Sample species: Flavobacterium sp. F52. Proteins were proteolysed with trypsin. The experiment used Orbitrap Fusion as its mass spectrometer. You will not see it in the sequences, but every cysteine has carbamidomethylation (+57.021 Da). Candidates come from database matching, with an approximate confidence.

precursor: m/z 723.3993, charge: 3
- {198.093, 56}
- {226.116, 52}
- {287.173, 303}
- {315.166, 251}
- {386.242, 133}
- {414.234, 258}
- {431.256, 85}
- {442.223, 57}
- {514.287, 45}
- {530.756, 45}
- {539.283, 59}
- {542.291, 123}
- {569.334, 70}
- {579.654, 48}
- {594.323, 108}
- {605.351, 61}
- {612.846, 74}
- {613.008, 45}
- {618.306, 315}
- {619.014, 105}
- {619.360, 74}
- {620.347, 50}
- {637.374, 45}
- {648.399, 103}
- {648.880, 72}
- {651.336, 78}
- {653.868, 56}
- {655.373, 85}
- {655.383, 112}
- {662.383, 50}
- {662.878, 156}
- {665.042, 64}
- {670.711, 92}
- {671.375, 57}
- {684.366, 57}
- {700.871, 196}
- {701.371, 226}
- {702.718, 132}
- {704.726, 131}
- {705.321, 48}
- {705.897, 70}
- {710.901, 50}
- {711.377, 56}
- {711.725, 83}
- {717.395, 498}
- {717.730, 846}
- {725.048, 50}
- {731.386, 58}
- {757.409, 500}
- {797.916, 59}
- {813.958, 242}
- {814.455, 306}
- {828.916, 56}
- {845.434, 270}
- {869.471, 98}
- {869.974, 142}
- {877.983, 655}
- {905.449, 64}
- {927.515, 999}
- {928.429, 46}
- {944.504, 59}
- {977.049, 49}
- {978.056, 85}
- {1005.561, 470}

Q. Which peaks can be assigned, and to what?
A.
| m/z | ion |
|---|---|
| 287.173 | a4 |
| 315.166 | b4 |
| 414.234 | b5 |
| 542.291 | b6 |
| 612.846 | b12^2 |
| 618.306 | y5 |
| 651.336 | y11^2 |
| 653.868 | b13-NH3^2 |
| 655.373 | b7 |
| 662.383 | b13^2 |
| 670.711 | y18^3 |
| 700.871 | y12^2 |
| 701.371 | y12^2 isotope |
| 717.395 | precursor-H2O^3 |
| 717.730 | precursor-NH3^3 |
| 731.386 | y6 |
| 757.409 | y13^2 |
| 813.958 | y14^2 |
| 814.455 | y14^2 isotope |
| 845.434 | y7 |
| 869.471 | y15-NH3^2 |
| 869.974 | y15-NH3^2 isotope |
| 877.983 | y15^2 |
| 927.515 | y16^2 |
| 944.504 | y8 |
| 977.049 | y17^2 |
| 1005.561 | y18^2 |

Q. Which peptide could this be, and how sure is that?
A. GTGVVQLLVDKNVNILNEDK (near certain, 99%)